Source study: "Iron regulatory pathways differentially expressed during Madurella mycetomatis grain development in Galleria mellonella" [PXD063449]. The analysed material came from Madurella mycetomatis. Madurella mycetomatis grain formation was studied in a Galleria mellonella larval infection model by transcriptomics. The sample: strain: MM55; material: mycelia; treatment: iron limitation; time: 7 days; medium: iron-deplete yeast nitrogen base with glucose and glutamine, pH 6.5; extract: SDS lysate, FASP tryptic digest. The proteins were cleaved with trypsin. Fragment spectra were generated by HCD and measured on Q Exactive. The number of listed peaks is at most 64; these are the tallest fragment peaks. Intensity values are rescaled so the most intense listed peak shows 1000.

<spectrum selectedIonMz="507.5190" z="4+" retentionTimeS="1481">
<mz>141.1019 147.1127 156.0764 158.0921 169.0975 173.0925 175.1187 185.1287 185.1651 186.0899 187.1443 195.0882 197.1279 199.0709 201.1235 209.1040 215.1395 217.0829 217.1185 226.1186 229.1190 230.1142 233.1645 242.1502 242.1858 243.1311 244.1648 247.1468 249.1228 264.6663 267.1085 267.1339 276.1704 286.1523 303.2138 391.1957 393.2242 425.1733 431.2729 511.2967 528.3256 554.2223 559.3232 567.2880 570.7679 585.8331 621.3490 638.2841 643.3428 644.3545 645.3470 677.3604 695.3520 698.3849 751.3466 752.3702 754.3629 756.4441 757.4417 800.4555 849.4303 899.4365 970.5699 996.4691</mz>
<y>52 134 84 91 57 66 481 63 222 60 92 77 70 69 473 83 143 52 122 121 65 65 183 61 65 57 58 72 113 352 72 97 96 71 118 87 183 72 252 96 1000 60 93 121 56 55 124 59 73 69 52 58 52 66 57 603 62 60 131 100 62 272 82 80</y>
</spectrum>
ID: FKDISEAHETLIDPQKR
Confidence in the match: 0.99
Mods: none
Molecular formula: C89H143N25O29
Precursor error: -0.7 ppm
Explained intensity: 33%
Backbone bonds with an ion: 7 of 16
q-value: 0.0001
Protein match: DnaJ subfamily C member 7 (MMYC01_206586, A0A175W0K6)
Precursor neutral mass: 2026.047 Da
Fragment assignments: 175.12 [y1]; 303.21 [y2]; 431.27 [y3]; 528.33 [y4]; 264.67 [y4^2]; 970.57 [y8]; 276.17 [b2]; 391.20 [b3]; 158.09 [y1-17]; 511.30 [y4-17]; 645.35 [y11-18^2]; 570.77 [b10-18^2]